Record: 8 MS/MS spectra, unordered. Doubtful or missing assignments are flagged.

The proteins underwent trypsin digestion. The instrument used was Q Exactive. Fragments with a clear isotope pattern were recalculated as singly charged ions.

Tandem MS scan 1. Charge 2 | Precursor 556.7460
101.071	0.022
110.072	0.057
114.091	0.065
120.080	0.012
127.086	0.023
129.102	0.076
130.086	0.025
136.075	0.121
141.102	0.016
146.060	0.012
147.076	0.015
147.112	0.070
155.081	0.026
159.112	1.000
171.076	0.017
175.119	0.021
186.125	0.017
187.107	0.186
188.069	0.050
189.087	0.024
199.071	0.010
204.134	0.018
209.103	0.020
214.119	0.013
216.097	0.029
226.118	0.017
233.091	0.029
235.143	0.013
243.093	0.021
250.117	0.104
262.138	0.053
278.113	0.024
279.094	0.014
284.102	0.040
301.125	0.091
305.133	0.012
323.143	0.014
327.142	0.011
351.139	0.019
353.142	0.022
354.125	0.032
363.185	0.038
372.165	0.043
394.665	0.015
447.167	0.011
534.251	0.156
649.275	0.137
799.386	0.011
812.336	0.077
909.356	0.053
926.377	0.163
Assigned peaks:
| m/z | ion |
|---|---|
| 129.102 | y1-H2O |
| 130.086 | y1-NH3 |
| 136.075 | Imm-Y |
| 147.112 | y1 |
| 159.112 | a2 |
| 186.125 | int VN-CO |
| 187.107 | b2 |
| 214.119 | int VN |
| 216.097 | int NT |
| 250.117 | int NY-CO |
| 262.138 | y2 |
| 278.113 | int NY |
| 279.094 | int YD |
| 363.185 | y3 |
| 534.251 | y5 |
| 649.275 | y6 |
| 812.336 | y7 |
| 909.356 | y8-NH3 |
| 926.377 | y8 |
Best candidate: SVNYDGNTDK
Posterior probability: 99%
Alternatives: none in contention
Measured neutral mass: 1111.477 Da

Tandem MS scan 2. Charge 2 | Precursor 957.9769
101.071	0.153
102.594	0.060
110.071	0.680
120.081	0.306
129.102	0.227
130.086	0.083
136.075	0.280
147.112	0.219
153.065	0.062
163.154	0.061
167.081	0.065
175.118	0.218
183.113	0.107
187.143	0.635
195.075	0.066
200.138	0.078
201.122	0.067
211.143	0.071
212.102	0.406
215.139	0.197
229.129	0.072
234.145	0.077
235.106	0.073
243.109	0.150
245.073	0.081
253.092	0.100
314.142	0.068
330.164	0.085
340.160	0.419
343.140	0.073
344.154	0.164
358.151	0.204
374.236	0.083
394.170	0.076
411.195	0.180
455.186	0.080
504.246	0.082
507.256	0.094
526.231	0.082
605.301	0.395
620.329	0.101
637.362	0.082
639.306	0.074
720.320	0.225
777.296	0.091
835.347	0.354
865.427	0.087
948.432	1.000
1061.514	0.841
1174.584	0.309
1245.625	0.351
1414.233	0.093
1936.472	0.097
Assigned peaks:
| m/z | ion |
|---|---|
| 101.071 | Imm-Q |
| 175.118 | y1 |
| 187.143 | a2 |
| 215.139 | b2 |
| 330.164 | b3 |
| 504.246 | y4 |
| 605.301 | y5 |
| 720.320 | y6 |
| 835.347 | y7 |
| 948.432 | y8 |
| 1061.514 | y9 |
| 1174.584 | y10 |
| 1245.625 | y11 |
Best candidate: TIDPN(deam)QALILDDTTNNR
Posterior probability: 55%
Alternatives: TIDPNQALILDDTTNNR as its M+1 isotope 20%; TIDPNQ(deam)ALILDDTTNNR 15%
Measured neutral mass: 1913.939 Da

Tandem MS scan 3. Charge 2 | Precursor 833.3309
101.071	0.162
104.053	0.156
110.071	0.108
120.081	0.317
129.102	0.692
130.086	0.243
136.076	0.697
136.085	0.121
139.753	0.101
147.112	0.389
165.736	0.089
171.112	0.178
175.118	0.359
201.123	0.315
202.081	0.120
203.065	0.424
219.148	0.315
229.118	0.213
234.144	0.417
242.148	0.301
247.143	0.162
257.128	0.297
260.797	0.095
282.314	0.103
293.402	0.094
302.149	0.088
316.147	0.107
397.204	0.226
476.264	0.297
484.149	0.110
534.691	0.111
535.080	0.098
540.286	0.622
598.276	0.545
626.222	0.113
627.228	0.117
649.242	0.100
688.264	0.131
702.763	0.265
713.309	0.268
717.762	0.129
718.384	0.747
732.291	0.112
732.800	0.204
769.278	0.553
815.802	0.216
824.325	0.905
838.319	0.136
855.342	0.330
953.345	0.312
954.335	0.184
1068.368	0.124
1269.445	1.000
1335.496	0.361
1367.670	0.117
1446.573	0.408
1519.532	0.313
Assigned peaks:
| m/z | ion |
|---|---|
| 101.071 | Imm-Q |
| 129.102 | y1-H2O |
| 130.086 | y1-NH3 |
| 136.076 | Imm-Y |
| 147.112 | y1 |
| 201.123 | int DL-CO |
| 202.081 | int SN |
| 203.065 | b2 |
| 229.118 | int DL |
| 234.144 | y2 |
| 242.148 | int LQ |
| 316.147 | b3 |
| 397.204 | y3 |
| 598.276 | y5 |
| 713.309 | y6 |
| 732.291 | y12²⁺ |
| 824.325 | p-H2O²⁺ |
| 838.319 | b7 |
| 953.345 | b8 |
| 1068.368 | b9 |
| 1269.445 | b11 |
| 1446.573 | y12-NH3 |
| 1519.532 | b13 |
Best candidate: SDLQQDLDDSNYSK with a calcium ion in place of two protons (+37.947 Da); the site is not settled
Posterior probability: 90%
Alternatives: none in contention
Measured neutral mass: 1664.647 Da

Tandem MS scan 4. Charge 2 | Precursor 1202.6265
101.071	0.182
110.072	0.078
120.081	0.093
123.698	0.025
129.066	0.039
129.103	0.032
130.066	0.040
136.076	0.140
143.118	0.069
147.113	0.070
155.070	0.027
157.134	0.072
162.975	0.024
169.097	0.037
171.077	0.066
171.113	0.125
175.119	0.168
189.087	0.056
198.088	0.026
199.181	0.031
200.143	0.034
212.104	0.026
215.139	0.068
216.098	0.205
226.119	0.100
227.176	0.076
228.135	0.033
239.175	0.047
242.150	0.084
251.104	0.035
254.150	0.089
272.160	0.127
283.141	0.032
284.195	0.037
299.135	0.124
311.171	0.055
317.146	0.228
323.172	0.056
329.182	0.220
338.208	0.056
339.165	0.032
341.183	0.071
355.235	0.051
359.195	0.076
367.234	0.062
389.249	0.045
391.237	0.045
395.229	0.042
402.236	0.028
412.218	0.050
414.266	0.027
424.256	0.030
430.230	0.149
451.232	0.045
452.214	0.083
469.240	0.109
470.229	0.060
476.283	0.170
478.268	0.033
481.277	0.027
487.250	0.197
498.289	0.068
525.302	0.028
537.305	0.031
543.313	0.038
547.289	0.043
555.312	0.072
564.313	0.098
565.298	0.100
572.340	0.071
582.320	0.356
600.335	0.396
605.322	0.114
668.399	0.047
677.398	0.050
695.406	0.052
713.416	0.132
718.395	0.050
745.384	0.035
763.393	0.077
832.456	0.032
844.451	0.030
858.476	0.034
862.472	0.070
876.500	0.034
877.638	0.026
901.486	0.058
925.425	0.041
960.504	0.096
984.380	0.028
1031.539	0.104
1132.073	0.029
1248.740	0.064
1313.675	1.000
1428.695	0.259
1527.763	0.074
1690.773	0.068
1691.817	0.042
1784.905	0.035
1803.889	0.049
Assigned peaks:
| m/z | ion |
|---|---|
| 101.071 | Imm-Q |
| 136.076 | Imm-Y |
| 143.118 | a2 |
| 171.077 | int TS-H2O |
| 171.113 | b2 |
| 175.119 | y1 |
| 189.087 | int TS |
| 198.088 | int SQ-H2O |
| 199.181 | int LI-CO |
| 212.104 | int PN |
| 215.139 | int IT |
| 216.098 | int SQ |
| 227.176 | int LI |
| 228.135 | int NL |
| 242.150 | int QL |
| 254.150 | b3-H2O |
| 272.160 | b3 |
| 283.141 | int PNA |
| 299.135 | int TSQ-H2O |
| 311.171 | int SQL-H2O |
| 317.146 | int TSQ |
| 329.182 | int SQL |
| 341.183 | b4-H2O |
| 355.235 | int QLI |
| 359.195 | b4 |
| 389.249 | y3 |
| 430.230 | int ITSQ |
| 469.240 | b5-H2O |
| 470.229 | b5-NH3 |
| 476.283 | y4 |
| 487.250 | b5 |
| 572.340 | a6 |
| 582.320 | b6-H2O |
| 600.335 | b6 |
| 605.322 | y5 |
| 695.406 | b7-H2O |
| 713.416 | b7 |
| 832.456 | y7 |
| 858.476 | b8-H2O |
| 960.504 | y8 |
| 1031.539 | y9 |
| 1313.675 | y12 |
| 1428.695 | y13 |
| 1527.763 | y14 |
| 1803.889 | y16 |
Best candidate: GITSQLIYVDPNAAQNLESTLR as its M+1 isotope
Posterior probability: 99%
Alternatives: none in contention
Measured neutral mass: 2403.238 Da (M+1 peak)

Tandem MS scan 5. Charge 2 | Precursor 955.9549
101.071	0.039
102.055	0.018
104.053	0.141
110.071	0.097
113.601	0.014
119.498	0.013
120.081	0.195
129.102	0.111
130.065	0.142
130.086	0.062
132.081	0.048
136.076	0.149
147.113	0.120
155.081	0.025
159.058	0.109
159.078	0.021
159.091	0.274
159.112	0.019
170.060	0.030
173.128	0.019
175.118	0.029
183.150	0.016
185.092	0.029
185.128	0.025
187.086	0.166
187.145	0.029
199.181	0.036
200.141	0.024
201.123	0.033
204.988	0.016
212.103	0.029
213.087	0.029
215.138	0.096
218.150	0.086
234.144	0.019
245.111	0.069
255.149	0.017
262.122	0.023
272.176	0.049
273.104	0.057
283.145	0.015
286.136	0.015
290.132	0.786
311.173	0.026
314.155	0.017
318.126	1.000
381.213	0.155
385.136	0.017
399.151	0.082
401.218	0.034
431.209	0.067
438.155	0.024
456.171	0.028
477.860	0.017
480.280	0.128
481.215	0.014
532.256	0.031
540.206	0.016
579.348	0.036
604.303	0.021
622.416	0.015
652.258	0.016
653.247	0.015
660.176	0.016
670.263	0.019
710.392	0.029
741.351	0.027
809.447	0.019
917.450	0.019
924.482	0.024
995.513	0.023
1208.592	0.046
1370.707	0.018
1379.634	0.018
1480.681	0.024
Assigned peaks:
| m/z | ion |
|---|---|
| 104.053 | Imm-M |
| 129.102 | y1-H2O |
| 130.086 | y1-NH3 |
| 136.076 | Imm-Y |
| 147.113 | y1 |
| 155.081 | int GP |
| 159.091 | Imm-W |
| 185.092 | int PD-CO |
| 187.145 | int IT-CO |
| 200.141 | y2-H2O |
| 201.123 | y2-NH3 |
| 213.087 | int PD |
| 215.138 | int IT |
| 218.150 | y2 |
| 290.132 | a2 |
| 318.126 | b2 |
| 381.213 | y3 |
| 385.136 | int N(deam)GPD |
| 399.151 | int PDAD |
| 401.218 | int WIT |
| 431.209 | b3 |
| 480.280 | y4 |
| 532.256 | b4 |
| 579.348 | y5 |
| 604.303 | y11²⁺ |
| 710.392 | y6 |
| 924.482 | y8 |
| 995.513 | y9 |
| 1480.681 | y14 |
Best candidate: MWITN(deam)GPDADVMVVYAK
Posterior probability: 90%
Alternatives: none in contention
Measured neutral mass: 1909.895 Da

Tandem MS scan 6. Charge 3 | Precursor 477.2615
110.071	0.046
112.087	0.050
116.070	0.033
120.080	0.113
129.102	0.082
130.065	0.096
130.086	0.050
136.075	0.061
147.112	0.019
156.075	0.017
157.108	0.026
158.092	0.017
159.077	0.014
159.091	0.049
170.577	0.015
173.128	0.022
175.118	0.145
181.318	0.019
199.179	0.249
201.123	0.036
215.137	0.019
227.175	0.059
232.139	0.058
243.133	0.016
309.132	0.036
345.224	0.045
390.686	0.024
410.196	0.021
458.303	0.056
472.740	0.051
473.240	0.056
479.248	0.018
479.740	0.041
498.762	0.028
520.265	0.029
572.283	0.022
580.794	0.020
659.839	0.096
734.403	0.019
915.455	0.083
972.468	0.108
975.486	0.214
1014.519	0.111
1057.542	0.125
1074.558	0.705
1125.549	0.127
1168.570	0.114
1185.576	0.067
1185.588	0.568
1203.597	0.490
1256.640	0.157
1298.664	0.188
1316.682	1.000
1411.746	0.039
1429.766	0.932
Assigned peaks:
| m/z | ion |
|---|---|
| 112.087 | Imm-R-NH3 |
| 157.108 | y1-H2O |
| 158.092 | y1-NH3 |
| 175.118 | y1 |
| 199.179 | a2 |
| 215.137 | int LE-CO |
| 227.175 | b2 |
| 232.139 | y2 |
| 243.133 | int LE |
| 345.224 | y3 |
| 458.303 | y4 |
| 479.248 | y9-H2O²⁺ |
| 479.740 | y9-NH3²⁺ |
| 972.468 | b9 |
| 975.486 | y9 |
| 1057.542 | y10-NH3 |
| 1074.558 | y10 |
| 1185.588 | y11-H2O |
| 1203.597 | y11 |
| 1298.664 | y12-H2O |
| 1316.682 | y12 |
| 1429.766 | p |
Best candidate: ILEVPVGPELLGR and a calcium ion in place of two protons (+37.947 Da), position not fixed by the fragments
Posterior probability: 90%
Alternatives: none in contention
Measured neutral mass: 1428.763 Da

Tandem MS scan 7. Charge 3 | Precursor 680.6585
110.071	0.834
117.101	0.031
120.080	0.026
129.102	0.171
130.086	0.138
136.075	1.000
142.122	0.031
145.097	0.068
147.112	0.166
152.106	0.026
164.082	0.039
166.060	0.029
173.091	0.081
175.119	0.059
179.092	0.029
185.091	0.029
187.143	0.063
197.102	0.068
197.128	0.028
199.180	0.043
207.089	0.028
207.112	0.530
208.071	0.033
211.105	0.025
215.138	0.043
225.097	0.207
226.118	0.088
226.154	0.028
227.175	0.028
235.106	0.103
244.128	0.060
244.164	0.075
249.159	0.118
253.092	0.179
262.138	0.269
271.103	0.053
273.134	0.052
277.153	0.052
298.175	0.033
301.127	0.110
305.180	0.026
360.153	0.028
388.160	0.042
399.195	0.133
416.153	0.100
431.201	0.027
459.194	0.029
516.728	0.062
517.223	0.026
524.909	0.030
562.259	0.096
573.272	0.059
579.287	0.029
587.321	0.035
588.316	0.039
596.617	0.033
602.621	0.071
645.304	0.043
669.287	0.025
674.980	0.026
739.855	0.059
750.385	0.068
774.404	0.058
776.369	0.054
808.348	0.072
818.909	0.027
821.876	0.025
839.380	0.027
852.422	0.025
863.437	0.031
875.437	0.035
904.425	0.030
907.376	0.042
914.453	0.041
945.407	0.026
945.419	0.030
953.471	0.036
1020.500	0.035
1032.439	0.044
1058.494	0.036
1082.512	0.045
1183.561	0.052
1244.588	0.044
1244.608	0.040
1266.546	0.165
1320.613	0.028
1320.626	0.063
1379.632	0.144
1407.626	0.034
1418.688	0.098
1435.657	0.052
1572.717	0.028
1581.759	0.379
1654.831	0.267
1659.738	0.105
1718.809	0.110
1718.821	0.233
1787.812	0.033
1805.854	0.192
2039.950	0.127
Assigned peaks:
| m/z | ion |
|---|---|
| 110.071 | Imm-H |
| 120.080 | Imm-F |
| 129.102 | y1-H2O |
| 130.086 | y1-NH3 |
| 136.075 | Imm-Y |
| 147.112 | y1 |
| 197.102 | int SH-CO |
| 207.112 | a2 |
| 225.097 | int SH |
| 235.106 | b2 |
| 244.128 | y2-H2O |
| 253.092 | int HD |
| 262.138 | y2 |
| 273.134 | int HY-CO |
| 301.127 | int HY |
| 360.153 | int PFD |
| 388.160 | int YSH |
| 399.195 | y3 |
| 416.153 | int YHD |
| 431.201 | a4 |
| 459.194 | b4 |
| 562.259 | y4 |
| 602.621 | y14³⁺ |
| 674.980 | p-NH3³⁺ |
| 739.855 | b12²⁺ |
| 774.404 | y6 |
| 1266.546 | b10 |
| 1379.632 | b11 |
| 1418.688 | y11 |
| 1581.759 | y12 |
| 1718.821 | y13 |
| 1805.854 | y14 |
| 2039.950 | p |
Best candidate: AYSHYERPFDLVYHDK
Posterior probability: 99%
Alternatives: none in contention
Measured neutral mass: 2038.954 Da

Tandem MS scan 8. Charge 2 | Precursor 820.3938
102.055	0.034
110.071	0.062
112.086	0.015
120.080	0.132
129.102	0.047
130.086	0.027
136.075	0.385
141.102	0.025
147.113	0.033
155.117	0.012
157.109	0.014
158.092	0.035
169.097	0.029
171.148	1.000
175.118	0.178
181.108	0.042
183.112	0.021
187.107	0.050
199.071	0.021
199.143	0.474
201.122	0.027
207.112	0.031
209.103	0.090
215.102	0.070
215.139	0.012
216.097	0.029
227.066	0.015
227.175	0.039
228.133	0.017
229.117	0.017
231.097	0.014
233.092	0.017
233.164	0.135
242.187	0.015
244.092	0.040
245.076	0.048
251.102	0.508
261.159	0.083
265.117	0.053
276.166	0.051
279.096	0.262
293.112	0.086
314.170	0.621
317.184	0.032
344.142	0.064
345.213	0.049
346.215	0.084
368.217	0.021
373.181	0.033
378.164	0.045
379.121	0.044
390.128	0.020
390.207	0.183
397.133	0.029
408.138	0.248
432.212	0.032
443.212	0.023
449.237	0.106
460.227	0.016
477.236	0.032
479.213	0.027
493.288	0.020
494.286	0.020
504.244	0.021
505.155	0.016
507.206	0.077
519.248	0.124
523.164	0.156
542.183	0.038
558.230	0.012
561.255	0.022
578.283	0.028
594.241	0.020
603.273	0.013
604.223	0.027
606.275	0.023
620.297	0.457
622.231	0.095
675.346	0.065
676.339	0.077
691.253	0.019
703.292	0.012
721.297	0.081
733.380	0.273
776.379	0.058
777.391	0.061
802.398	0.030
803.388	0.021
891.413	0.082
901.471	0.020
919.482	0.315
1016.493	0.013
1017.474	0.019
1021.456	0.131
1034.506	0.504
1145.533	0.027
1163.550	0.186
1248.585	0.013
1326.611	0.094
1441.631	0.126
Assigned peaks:
| m/z | ion |
|---|---|
| 102.055 | Imm-E |
| 112.086 | Imm-R-NH3 |
| 120.080 | Imm-F |
| 157.109 | y1-H2O |
| 158.092 | y1-NH3 |
| 175.118 | y1 |
| 233.164 | a2 |
| 261.159 | b2 |
| 276.166 | y2 |
| 504.244 | b4 |
| 561.255 | y5-NH3 |
| 578.283 | y5 |
| 675.346 | y6 |
| 776.379 | y7 |
| 891.413 | y8 |
Best candidate: LFENIEDTPSNTTR as its M+3 isotope
Posterior probability: 55%
Alternatives: LFEN(deam)IEDTPSNTTR as its M+2 isotope 20%
Measured neutral mass: 1638.773 Da (M+3 peak)